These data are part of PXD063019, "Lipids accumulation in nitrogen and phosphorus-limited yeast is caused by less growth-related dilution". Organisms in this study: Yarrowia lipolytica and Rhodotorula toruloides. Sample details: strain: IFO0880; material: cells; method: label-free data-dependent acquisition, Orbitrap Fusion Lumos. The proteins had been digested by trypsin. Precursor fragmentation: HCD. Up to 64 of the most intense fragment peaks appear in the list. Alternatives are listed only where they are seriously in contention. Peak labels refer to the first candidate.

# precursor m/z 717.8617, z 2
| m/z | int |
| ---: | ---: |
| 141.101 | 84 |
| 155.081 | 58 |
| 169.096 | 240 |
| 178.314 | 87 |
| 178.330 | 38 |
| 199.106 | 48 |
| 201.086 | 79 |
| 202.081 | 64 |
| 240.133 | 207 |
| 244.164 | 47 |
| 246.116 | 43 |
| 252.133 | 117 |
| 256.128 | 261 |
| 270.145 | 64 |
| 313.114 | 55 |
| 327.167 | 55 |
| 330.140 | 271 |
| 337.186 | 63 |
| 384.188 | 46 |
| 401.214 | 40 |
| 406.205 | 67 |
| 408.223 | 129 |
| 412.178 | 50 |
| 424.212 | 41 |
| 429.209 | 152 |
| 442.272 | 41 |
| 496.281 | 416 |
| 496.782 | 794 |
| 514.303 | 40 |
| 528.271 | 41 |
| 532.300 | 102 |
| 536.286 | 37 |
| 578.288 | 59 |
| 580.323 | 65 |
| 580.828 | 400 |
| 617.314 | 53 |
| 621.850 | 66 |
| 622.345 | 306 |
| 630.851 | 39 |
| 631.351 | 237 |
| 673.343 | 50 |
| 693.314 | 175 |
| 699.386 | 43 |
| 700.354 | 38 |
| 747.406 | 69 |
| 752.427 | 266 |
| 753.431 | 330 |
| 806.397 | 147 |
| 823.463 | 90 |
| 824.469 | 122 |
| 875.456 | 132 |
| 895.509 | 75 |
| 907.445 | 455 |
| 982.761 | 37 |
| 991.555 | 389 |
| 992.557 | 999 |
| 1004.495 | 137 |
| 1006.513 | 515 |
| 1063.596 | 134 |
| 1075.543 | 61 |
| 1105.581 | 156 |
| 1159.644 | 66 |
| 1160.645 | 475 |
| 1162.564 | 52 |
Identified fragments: 202.081 b2 | 313.114 b3-17 | 330.140 b3 | 401.214 a4 | 412.178 b4-17 | 429.209 b4 | 528.271 b5 | 578.288 y5 | 693.314 y6 | 806.397 y7 | 907.445 y8 | 1006.513 y9 | 1105.581 y10
Candidate: SNQVVTLDSTSQR [99%]
Molecular formula: C57H99N19O24 | Theoretical neutral mass: 1433.7110 Da | Matched intensity: 22% | Bonds covered: 7 of 12 | Protein match: BY PROTMAP: gi|472583398|gb|EMS21041.1| biotin-[acetyl-CoA-carboxylase] ligase [Rhodosporidium toruloides NP11] gi|647401696|emb|CDR48051.1| RHTO0S16e00188g1_1 [Rhodosporidium toruloides] (FGENESH: predicted gene_9.114, A0A0K3CJR9) | Observed mass: 1433.709 Da | Peptide ends: one end was not made by the enzyme | Stretches of unproven order: S1-N2, S9-R13